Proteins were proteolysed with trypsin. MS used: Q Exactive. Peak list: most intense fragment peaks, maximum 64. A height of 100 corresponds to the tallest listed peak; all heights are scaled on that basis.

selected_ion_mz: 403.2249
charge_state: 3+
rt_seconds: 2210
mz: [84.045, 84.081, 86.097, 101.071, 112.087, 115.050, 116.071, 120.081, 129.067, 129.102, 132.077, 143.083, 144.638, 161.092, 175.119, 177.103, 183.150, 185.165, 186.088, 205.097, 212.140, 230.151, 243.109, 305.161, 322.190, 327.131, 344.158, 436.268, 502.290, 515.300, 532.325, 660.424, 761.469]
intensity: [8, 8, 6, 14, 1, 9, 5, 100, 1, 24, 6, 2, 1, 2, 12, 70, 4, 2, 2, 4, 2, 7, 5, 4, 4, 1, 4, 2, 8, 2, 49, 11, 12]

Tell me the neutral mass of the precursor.
Result 1206.653 Da; calc: (m/z − 1.00728) × 3.

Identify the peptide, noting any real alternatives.
GFGGQTKPIFR (very high)

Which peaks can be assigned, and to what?
imm. Q-NH3: 84.045
imm. K-NH3: 84.081
imm. L/I: 86.097
imm. Q: 101.071
imm. R-NH3: 112.087
int. GG: 115.050
imm. F: 120.081
y1+: 175.119
a2+: 177.103
int. GQ: 186.088
b2+: 205.097
int. TK-H2O: 212.140
int. TK: 230.151
int. GGQ: 243.109
y2-NH3+: 305.161
y2+: 322.190
int. GGQT: 344.158
y7-H2O++: 436.268
y9++: 502.290
y4-NH3+: 515.300
y4+: 532.325
y5+: 660.424
y6+: 761.469

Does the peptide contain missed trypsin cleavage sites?
No site was missed.

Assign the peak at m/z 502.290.
m/z 502.290 is y9++: the last 9 residues (GGQTKPIFR), charge 2+.